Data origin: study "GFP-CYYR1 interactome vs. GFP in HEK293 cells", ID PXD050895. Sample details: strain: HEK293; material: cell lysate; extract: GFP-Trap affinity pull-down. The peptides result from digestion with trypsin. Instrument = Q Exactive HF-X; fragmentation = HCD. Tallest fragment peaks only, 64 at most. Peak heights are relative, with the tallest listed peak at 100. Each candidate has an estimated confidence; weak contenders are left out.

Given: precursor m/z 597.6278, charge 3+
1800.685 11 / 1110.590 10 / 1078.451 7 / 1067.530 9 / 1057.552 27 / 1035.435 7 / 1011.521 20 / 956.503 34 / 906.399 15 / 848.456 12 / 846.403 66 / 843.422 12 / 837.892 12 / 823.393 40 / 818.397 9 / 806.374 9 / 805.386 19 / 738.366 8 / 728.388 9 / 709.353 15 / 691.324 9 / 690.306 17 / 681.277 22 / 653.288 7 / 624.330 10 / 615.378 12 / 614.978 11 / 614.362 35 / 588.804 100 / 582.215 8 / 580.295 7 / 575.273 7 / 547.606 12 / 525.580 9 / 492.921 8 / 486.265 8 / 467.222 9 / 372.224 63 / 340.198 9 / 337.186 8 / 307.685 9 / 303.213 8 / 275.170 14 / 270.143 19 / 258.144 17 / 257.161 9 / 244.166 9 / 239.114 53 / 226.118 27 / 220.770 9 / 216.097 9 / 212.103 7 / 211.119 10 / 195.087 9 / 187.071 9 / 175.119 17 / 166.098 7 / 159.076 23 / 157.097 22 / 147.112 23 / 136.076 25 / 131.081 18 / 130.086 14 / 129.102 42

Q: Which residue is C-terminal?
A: That is lysine (K).

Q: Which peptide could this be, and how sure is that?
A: VGEEEHVYSFPNKQK
Conf.: confident, 99%

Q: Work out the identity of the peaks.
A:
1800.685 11 ? / 1110.590 10 y9 / 1078.451 7 ? / 1067.530 9 ? / 1057.552 27 ? / 1035.435 7 ? / 1011.521 20 y8 / 956.503 34 ? / 906.399 15 ? / 848.456 12 y7 / 846.403 66 y14++ / 843.422 12 ? / 837.892 12 y14-NH3++ / 823.393 40 ? / 818.397 9 ? / 806.374 9 ? / 805.386 19 ? / 738.366 8 ? / 728.388 9 ? / 709.353 15 ? / 691.324 9 ? / 690.306 17 ? / 681.277 22 b6 / 653.288 7 a6 / 624.330 10 y10++ / 615.378 12 ? / 614.978 11 ? / 614.362 35 y5 / 588.804 100 ? / 582.215 8 ? / 580.295 7 ? / 575.273 7 ? / 547.606 12 ? / 525.580 9 ? / 492.921 8 ? / 486.265 8 ? / 467.222 9 ? / 372.224 63 ? / 340.198 9 int. PNK / 337.186 8 ? / 307.685 9 y5++ / 303.213 8 ? / 275.170 14 y2 / 270.143 19 ? / 258.144 17 a3 / 257.161 9 y2-H2O / 244.166 9 ? / 239.114 53 ? / 226.118 27 ? / 220.770 9 ? / 216.097 9 ? / 212.103 7 ? / 211.119 10 ? / 195.087 9 ? / 187.071 9 ? / 175.119 17 ? / 166.098 7 ? / 159.076 23 ? / 157.097 22 b2 / 147.112 23 y1 / 136.076 25 Imm-Y / 131.081 18 ? / 130.086 14 y1-NH3 / 129.102 42 a2
Probably co-isolated: SAECIDEAAER [z=2] - 159.076 = b2, 175.119 = y1, 575.273 = y5, 690.306 = y6, 906.399 = y8, 1035.435 = y9